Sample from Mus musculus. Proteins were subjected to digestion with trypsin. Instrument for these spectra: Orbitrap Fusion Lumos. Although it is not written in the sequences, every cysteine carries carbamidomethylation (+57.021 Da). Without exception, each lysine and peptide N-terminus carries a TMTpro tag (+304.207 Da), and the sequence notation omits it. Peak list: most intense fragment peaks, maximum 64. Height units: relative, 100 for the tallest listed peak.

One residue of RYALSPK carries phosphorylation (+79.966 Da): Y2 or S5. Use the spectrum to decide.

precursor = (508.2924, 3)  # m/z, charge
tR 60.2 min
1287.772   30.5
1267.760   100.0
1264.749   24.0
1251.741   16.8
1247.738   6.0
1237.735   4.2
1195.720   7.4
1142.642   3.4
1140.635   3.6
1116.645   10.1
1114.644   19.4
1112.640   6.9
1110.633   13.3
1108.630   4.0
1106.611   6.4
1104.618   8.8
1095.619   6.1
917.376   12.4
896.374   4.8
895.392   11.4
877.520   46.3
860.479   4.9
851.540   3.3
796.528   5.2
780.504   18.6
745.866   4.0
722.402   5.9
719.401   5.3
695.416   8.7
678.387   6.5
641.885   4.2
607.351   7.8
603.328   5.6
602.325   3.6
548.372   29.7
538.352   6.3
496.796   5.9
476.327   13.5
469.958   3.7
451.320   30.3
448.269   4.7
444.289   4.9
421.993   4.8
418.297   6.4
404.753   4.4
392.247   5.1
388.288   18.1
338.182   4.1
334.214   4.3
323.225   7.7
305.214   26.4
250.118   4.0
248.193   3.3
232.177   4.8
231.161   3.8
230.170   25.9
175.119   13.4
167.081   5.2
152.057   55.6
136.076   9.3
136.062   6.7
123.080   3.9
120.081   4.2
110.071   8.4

Site = S5; peptide = RYALS(+79.97)PK. The observation of b4++ at 404.753 and b3+ at 695.416 is consistent with S5 and inconsistent with Y2.

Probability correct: 0.99
Assigned peaks: 451.320: y1+, 548.372: y2+, 231.161: b1++, 695.416: b3+, 404.753: b4++, 607.351: b2-NH3+, 678.387: b3-NH3+, 877.520: b5-H3PO4+, 136.076: immonium Y, 305.214: whole tag